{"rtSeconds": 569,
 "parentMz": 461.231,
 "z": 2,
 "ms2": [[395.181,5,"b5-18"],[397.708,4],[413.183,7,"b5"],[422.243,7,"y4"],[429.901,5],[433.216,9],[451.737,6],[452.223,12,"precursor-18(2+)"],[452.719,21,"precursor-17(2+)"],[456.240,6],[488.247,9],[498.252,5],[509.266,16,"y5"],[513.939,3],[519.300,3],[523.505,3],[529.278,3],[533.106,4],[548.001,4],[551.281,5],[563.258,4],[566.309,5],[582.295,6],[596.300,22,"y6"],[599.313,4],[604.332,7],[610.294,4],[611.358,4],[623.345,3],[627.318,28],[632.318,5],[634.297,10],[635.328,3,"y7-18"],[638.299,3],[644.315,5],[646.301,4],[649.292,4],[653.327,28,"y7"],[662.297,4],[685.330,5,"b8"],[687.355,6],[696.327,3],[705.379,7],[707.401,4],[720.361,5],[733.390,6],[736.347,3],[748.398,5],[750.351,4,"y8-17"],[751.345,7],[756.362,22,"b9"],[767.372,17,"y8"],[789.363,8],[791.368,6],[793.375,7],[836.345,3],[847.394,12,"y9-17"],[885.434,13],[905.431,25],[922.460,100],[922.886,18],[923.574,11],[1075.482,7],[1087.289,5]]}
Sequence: GPNGSSGKAF, near certain
Mods: none
Intensity explained: 30%
Bond coverage: 7 of 9

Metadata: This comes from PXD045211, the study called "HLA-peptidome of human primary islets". The sample originates from Homo sapiens. The sample: material: pancreatic islets; clinical group: non-diabetic donor; treatment: none (untreated); extract: HLA class I-bound peptides (W6/32 immunoprecipitation). The peptides went into the measurement without being digested by a protease. Mass spectrometer used: timsTOF SCP.